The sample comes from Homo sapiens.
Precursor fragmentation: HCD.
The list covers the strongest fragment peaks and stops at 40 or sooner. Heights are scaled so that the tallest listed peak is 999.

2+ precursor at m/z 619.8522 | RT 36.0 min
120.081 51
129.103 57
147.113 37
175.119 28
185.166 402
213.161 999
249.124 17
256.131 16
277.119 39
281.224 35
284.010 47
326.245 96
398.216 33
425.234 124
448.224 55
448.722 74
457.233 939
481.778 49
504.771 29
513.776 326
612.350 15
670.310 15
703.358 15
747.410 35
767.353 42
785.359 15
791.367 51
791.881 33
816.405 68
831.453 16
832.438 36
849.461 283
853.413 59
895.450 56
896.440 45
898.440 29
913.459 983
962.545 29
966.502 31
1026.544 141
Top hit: VIIPGM(ox)TLNHK
Match probability: 99%
Mods: oxidation on M6
Molecular formula: C55H95N15O15S
Monoisotopic mass: 1237.6853 Da
Precursor mass error: +3.7 ppm
Bond coverage: 6 of 10
Protein: Tubby-related protein 3 (TULP3, O75386)
Precursor neutral mass: 1237.690 Da
Stretches of unproven order: V1-I2, G5-M6, T7-L8, N9-H10
Assignments: 129.103 (y1-H2O); 147.113 (y1); 185.166 (a2); 213.161 (b2); 326.245 (b3); 398.216 (y3); 425.234 (y8-CH4SO++); 448.224 (y8-H2O++); 448.722 (y8-NH3++); 457.233 (y8++); 481.778 (y9-CH4SO++); 504.771 (y9-H2O++); 513.776 (y9++); 612.350 (y5); 816.405 (y7); 849.461 (y8-CH4SO); 895.450 (y8-H2O); 896.440 (y8-NH3); 913.459 (y8); 962.545 (y9-CH4SO); 1026.544 (y9)